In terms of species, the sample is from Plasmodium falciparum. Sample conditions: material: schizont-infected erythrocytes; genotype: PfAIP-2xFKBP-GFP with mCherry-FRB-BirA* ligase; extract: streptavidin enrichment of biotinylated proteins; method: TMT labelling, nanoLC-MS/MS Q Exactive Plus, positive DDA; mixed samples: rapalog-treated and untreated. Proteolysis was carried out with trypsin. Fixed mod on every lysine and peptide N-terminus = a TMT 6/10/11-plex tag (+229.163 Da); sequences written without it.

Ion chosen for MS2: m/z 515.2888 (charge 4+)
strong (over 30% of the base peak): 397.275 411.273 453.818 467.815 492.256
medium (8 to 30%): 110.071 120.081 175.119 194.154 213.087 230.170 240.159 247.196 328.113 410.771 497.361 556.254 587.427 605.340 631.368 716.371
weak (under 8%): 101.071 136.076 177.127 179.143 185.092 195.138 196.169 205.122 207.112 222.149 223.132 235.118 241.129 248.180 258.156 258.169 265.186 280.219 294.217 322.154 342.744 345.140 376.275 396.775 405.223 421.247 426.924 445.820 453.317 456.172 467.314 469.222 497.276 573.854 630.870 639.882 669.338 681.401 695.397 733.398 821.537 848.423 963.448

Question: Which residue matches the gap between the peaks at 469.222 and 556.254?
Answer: Subtraction gives 87.032, which matches the residue mass of serine (S) (87.032).

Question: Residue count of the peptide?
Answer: Residues: 13.

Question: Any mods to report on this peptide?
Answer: Yep: oxidation on M12.

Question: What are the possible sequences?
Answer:
1. KPHIPDDQLSFM[+15.9949]R (very high)

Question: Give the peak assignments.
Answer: 175.119: y1 | 322.154: y2 | 469.222: y3 | 556.254: y4 | 669.338: y5 | 587.427: b1 | 294.217: b1(2+) | 342.744: b2(2+) | 821.537: b3 | 411.273: b3(2+) | 467.815: b4(2+) | 573.854: b6(2+) | 631.368: b7(2+) | 421.247: b7(3+) | 695.397: b8(2+) | 258.156: y2-CH4SO | 405.223: y3-CH4SO | 492.256: y4-CH4SO | 605.340: y5-CH4SO | 733.398: y6-CH4SO | 848.423: y7-CH4SO | 963.448: y8-CH4SO | 185.092: PD-CO internal | 213.087: PD internal | 235.118: PH internal | 328.113: PDD internal | 456.172: PDDQ internal | 101.071: imm(Q) | 110.071: imm(H) | 120.081: imm(F) | 230.170: cleaved tag